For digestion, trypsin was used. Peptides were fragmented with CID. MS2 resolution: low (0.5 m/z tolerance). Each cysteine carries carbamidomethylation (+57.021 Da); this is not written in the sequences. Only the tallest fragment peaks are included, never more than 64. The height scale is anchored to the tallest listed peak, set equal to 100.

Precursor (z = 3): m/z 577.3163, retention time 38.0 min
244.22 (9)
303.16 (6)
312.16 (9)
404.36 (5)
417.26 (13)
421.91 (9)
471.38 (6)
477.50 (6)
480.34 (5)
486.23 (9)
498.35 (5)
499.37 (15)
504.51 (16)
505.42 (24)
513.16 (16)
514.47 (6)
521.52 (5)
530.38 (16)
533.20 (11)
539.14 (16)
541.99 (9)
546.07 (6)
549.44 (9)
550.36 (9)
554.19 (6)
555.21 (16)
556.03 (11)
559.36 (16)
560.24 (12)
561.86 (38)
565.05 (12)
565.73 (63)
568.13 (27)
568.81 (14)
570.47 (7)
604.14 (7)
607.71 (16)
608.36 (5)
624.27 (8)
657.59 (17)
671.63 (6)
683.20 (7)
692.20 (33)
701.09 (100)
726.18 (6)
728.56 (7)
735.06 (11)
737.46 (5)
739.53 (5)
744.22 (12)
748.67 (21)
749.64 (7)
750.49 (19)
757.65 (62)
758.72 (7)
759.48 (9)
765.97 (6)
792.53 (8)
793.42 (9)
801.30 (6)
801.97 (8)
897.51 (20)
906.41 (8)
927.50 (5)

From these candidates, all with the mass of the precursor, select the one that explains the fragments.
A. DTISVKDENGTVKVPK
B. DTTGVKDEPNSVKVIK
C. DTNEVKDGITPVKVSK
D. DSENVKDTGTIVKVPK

Answer: A
Compare the matched b and y ions: 16 for A, 4 for B, 8 for C and 6 for D.

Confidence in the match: high
Annotation: 701.09 [y13^2] | 757.65 [y14^2] | 505.42 [y14^3] | 657.59 [y12^2] | 607.71 [y11^2] | 530.38 [b10^2] | 539.14 [y15^3] | 417.26 [b4] | 744.22 [b14^2] | 735.06 [b14-H2O^2] | 486.23 [y9^2] | 421.91 [y8^2] | 244.22 [y2] | 312.16 [b3-H2O] | 759.48 [b7] | 792.53 [b15^2] | 570.47 [y5] | 728.56 [y7] | 671.63 [y6] | 471.38 [y4] | 498.35 [b5-H2O]